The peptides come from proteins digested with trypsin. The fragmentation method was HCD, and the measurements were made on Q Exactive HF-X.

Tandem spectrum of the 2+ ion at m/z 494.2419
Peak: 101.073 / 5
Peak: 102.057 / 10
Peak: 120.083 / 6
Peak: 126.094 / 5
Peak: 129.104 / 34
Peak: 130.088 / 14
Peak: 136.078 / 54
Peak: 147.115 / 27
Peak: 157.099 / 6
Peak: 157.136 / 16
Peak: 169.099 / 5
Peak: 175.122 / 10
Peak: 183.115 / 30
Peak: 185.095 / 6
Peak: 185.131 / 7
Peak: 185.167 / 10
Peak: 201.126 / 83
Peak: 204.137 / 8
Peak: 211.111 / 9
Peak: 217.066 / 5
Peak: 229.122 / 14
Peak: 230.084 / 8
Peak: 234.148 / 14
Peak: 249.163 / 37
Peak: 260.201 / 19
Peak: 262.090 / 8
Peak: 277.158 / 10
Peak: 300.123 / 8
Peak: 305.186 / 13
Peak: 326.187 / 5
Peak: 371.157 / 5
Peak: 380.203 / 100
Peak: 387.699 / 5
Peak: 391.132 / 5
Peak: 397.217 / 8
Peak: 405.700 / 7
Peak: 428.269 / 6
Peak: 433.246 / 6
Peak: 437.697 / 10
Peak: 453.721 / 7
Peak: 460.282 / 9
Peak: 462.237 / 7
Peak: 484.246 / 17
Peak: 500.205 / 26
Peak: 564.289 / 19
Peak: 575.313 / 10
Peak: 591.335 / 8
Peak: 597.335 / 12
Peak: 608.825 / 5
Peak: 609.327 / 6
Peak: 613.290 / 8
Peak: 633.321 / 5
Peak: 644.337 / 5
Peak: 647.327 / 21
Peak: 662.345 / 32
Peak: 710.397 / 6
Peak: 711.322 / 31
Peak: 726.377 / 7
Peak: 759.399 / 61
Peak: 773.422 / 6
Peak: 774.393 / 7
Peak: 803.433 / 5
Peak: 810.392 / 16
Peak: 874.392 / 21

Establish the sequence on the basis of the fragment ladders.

From precursor m/z 494.2419 and charge 2+, the neutral mass comes to 986.469 Da.

y-ion series, C-terminus onward, starting at 19.018 (water plus a proton):
y1 147.115: +128.097 = K
y2 204.137: +57.022 = G
y3 305.186: +101.049 = T
y4 433.246: +128.060 = Q
y5 564.289: +131.043 = M
y6 711.322: +147.033 = M(+15.99)
y7 874.392: +163.070 = Y
Step from the final y ion to the whole peptide (MH+): 113.08 = L/I

For the matched peptide, IYM[+15.9949]MQTGK, the calculated mass is 986.457 Da. The steps do not tell L from I, so the letters chosen there are not shown by the ladders.

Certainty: high
Peaks accounted for: 101.073 -> imm(Q); 129.104 -> y1-18; 130.088 -> y1-17; 136.078 -> imm(Y); 147.115 -> y1; 204.137 -> y2; 249.163 -> a2; 277.158 -> b2; 305.186 -> y3; 405.700 -> y7-64^2; 433.246 -> y4; 437.697 -> y7^2; 564.289 -> y5; 647.327 -> y6-64; 711.322 -> y6; 810.392 -> y7-64; 874.392 -> y7
Likely co-fragmented peptide: EVPSDAEIK/2 at m/z 494.26, with 229.122 -> b2; 260.201 -> y2; 460.282 -> y4; 575.313 -> y5; 662.345 -> y6; 759.399 -> y7